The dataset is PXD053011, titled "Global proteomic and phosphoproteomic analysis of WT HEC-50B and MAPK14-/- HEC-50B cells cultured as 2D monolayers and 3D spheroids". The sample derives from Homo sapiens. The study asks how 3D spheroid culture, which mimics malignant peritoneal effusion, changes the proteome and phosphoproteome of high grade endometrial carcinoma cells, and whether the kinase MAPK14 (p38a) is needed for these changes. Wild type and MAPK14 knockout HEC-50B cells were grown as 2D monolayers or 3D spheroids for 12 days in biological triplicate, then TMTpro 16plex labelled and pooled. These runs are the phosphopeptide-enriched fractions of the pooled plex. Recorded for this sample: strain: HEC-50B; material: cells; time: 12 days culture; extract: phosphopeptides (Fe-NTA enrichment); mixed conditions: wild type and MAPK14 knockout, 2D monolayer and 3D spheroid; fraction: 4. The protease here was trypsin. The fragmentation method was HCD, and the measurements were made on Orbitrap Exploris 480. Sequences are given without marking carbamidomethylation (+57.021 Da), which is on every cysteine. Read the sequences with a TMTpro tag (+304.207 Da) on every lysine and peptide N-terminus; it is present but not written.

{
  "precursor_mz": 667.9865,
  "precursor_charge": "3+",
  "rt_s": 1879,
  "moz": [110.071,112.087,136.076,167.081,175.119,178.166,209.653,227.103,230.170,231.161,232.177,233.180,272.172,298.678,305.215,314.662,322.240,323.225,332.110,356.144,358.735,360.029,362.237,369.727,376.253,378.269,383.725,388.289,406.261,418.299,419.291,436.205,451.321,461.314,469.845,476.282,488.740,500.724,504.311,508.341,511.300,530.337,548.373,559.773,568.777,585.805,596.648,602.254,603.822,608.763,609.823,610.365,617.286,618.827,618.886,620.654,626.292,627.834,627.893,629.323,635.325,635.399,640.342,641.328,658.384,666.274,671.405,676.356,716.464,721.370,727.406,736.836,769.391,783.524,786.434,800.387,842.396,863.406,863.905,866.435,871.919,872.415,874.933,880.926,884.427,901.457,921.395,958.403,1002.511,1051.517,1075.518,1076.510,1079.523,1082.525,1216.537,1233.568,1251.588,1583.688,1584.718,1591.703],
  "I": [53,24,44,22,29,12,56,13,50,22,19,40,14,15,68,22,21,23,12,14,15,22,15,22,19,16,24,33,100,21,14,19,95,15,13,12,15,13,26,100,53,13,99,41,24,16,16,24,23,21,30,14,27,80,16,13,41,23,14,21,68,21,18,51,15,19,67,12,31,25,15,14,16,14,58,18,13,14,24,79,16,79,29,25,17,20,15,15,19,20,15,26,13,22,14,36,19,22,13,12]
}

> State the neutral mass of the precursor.
2000.938 Da, where the mass equals 3 times (m/z − 1.00728).

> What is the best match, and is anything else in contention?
{"RS[+79.9663]NEETDDYGK": "secure, 99%"}

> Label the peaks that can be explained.
112.087: Imm-R-NH3
136.076: Imm-Y
231.161: b1^2
305.215: cleaved tag
314.662: b2^2
332.110: internal-TDD
436.205: b4^2
451.321: y1
461.314: b1
500.724: b5^2
508.341: y2
530.337: b2-H3PO4
559.773: b7-H3PO4^2
608.763: b7^2
617.286: b8-H3PO4^2
635.325: parent-H3PO4^3
666.274: b8^2
671.405: y3
786.434: y4
884.427: y5-NH3
901.457: y5
1002.511: y6
1233.568: b8-H3PO4

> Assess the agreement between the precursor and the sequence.
We calculate m/z 667.9852, so the error is +2.0 ppm.

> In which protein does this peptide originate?
Cyclin-dependent kinase 12 (CDK12, Q9NYV4), residues 153 to 163.